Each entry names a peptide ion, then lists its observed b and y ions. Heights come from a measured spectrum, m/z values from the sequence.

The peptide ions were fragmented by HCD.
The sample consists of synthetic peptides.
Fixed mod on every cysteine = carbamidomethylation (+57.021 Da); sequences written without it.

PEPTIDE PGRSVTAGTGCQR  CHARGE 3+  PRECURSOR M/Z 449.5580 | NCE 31
```text
155.081 [3] [b2]
175.119 [14] [y1]
199.611 [5] [b4++]
232.108 [4] [y3++]
249.145 [11] [b5++]
260.618 [9] [y4++]
299.669 [26] [b6++]
303.178 [14] [y2]
311.142 [13] [y5++]
311.183 [5] [b3]
335.188 [13] [b7++]
339.653 [2] [y6++]
363.698 [7] [b8++]
398.215 [7] [b4]
414.222 [3] [b9++]
463.208 [25] [y3]
497.283 [25] [b5]
520.230 [100] [y4]
598.331 [22] [b6]
621.277 [32] [y5]
625.307 [19] [y12++]
669.368 [22] [b7]
678.299 [66] [y6]
726.389 [35] [b8]
749.336 [27] [y7]
827.437 [1] [b9]
850.384 [5] [y8]
884.458 [1] [b10]
```

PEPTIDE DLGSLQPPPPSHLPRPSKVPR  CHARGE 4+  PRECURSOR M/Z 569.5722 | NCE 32
```text
167.117 [2] [y4+++]
175.119 [2] [y1]
229.118 [16] [b2]
272.172 [1] [y2]
286.140 [8] [b3]
373.172 [8] [b4]
457.605 [2] [y12+++]
468.791 [3] [y8++]
486.256 [4] [b5]
489.956 [26] [y13+++]
522.307 [38] [y14+++]
525.333 [1] [y9++]
531.623 [2] [b15+++]
554.658 [100] [y15+++]
593.862 [2] [y10++]
614.314 [5] [b6]
637.378 [1] [y11++]
670.354 [1] [b13++]
685.904 [14] [y12++]
734.431 [32] [y13++]
782.957 [30] [y14++]
831.484 [47] [y15++]
895.513 [1] [y16++]
```

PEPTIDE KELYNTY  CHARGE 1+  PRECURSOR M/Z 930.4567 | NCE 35
```text
182.081 [13] [y1]
258.145 [71] [b2]
283.129 [39] [y2]
371.229 [100] [b3]
397.172 [16] [y3]
534.292 [92] [b4]
560.235 [5] [y4]
648.335 [31] [b5]
673.319 [4] [y5]
749.383 [30] [b6]
```

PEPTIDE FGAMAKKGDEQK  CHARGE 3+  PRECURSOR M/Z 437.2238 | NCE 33
```text
147.113 [40] [y1]
205.097 [50] [b2]
275.171 [17] [y2]
276.134 [14] [b3]
352.682 [6] [y6++]
404.214 [14] [y3]
416.730 [12] [y7++]
452.248 [23] [y8++]
453.729 [7] [b9++]
517.769 [36] [y9++]
553.287 [31] [y10++]
576.262 [56] [y5]
581.798 [100] [y11++]
704.357 [78] [y6]
832.452 [34] [y7]
903.489 [34] [y8]
906.450 [6] [b9]
```

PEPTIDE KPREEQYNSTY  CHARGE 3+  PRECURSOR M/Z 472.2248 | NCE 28
```text
182.081 [100] [y1]
226.155 [1] [b2]
256.153 [1] [b4++]
283.129 [10] [y2]
320.674 [1] [b5++]
370.161 [1] [y3]
382.256 [1] [b3]
384.704 [5] [b6++]
466.235 [14] [b7++]
511.299 [1] [b4]
523.257 [35] [b8++]
566.773 [32] [b9++]
617.297 [24] [b10++]
768.400 [2] [b6]
931.463 [2] [b7]
1045.506 [1] [b8]
1132.538 [1] [b9]
```

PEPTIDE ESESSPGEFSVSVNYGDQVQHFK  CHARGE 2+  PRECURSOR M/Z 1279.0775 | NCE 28
```text
294.181 [9] [y2]
431.240 [12] [y3]
559.299 [9] [y4]
786.426 [11] [y6]
803.305 [4] [b8]
877.928 [4] [y15++]
901.453 [4] [y7]
950.374 [5] [b9]
958.474 [25] [y8]
1019.487 [100] [y18++]
1063.003 [16] [y19++]
1106.519 [11] [y20++]
1121.537 [14] [y9]
1235.580 [43] [y10]
1334.649 [13] [y11]
1421.681 [51] [y12]
1520.749 [10] [y13]
1607.781 [24] [y14]
1754.850 [16] [y15]
```

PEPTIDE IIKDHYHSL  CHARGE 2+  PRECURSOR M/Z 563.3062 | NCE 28
```text
110.071 [13] [imm H]
132.102 [3] [y1]
219.134 [29] [y2]
227.175 [30] [b2]
355.270 [2] [b3]
356.193 [28] [y3]
450.222 [72] [y7++]
454.243 [30] [b7++]
497.759 [36] [b8++]
506.764 [79] [y8++]
519.256 [14] [y4]
607.356 [7] [b5]
656.315 [22] [y5]
770.420 [12] [b6]
771.342 [36] [y6]
899.437 [100] [y7]
907.478 [17] [b7]
994.510 [2] [b8]
1012.521 [14] [y8]
```

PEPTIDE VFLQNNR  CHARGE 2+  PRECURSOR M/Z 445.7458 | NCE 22
```text
175.119 [3] [y1]
247.144 [51] [b2]
266.135 [2] [y4++]
289.162 [1] [y2]
322.677 [21] [y5++]
360.228 [7] [b3]
396.212 [17] [y6++]
403.205 [16] [y3]
488.287 [1] [b4]
531.263 [42] [y4]
644.347 [100] [y5]
791.416 [18] [y6]
```